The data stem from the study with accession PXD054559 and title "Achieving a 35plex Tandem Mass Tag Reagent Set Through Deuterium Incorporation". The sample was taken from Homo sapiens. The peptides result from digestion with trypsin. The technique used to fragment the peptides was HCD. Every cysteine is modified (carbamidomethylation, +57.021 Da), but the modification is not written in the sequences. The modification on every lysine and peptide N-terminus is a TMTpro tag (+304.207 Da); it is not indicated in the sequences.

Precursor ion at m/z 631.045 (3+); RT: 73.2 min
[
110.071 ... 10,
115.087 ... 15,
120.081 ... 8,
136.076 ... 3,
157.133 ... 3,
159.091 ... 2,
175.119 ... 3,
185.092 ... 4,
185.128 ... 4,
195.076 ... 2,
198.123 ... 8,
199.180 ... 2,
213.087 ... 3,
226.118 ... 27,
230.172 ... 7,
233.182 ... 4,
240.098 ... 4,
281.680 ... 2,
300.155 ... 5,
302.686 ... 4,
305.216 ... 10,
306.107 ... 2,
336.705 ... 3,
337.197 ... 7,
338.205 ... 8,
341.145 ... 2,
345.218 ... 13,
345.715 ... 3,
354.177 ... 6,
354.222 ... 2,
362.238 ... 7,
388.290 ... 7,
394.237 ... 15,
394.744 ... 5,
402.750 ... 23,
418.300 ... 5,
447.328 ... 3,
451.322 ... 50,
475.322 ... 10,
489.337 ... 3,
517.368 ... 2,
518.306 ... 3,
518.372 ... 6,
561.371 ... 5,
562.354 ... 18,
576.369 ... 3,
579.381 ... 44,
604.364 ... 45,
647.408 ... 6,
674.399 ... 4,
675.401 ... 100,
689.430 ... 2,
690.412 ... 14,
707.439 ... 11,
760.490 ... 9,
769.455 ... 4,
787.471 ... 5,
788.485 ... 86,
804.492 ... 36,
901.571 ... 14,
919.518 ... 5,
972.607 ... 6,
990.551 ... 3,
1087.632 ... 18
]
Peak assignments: 157.133 [int AL-28]; 185.092 [int DP-28]; 185.128 [int AL]; 198.123 [int PQ-28]; 213.087 [int DP]; 226.118 [int PQ]; 281.680 [y2-17(2+)]; 300.155 [int LAD]; 305.216 [intact tag]; 341.145 [int DPQ]; 354.177 [int PQQ]; 354.222 [y3(2+)]; 362.238 [b1]; 394.237 [y4-17(2+)]; 402.750 [y4(2+)]; 447.328 [a2]; 451.322 [y1]; 475.322 [b2]; 561.371 [y2-18]; 562.354 [y2-17]; 576.369 [a3]; 579.381 [y2]; 604.364 [b3]; 647.408 [a4]; 675.401 [b4]; 689.430 [y3-18]; 690.412 [y3-17]; 707.439 [y3]; 760.490 [a5]; 787.471 [y4-17]; 788.485 [b5]; 804.492 [y4]; 901.571 [b6]; 919.518 [y5]; 972.607 [b7]; 990.551 [y6]; 1087.632 [b8]
Best candidate: GLEALLADPQQK - almost certain, 99%
Mods: only the fixed ones | Elemental formula: C72[13C]14H145N17[15N]4O25 | Calculated mass: 1890.1072 Da | Bond coverage: 11 of 11 | From protein: Nucleolar protein 11 (NOL11, Q9H8H0) | Residues: 131-142 | Precursor neutral mass: 1890.113 Da | Order not fixed by the main ion series: none